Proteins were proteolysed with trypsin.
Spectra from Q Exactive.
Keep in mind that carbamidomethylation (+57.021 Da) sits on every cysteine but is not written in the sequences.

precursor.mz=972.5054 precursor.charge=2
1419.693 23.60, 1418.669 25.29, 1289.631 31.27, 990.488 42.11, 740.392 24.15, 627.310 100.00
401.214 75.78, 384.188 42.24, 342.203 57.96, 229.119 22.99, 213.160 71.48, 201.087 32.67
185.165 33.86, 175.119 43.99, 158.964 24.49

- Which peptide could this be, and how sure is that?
  IVELAEALDSYIPEPER 99%

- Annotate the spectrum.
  {"175.119": "y1", "185.165": "a2", "201.087": "int(AE)", "213.160": "b2", "229.119": "int(VE)", "342.203": "b3", "384.188": "y3-NH3", "401.214": "y3", "627.310": "y5", "740.392": "y6", "990.488": "y8", "1289.631": "y11", "1418.669": "y12"}

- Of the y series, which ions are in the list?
  y1, y3, y5, y6, y8, y11 and y12.

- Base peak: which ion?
  The m/z 627.310 peak is y5, meaning the last 5 residues (PEPER), charge 1+.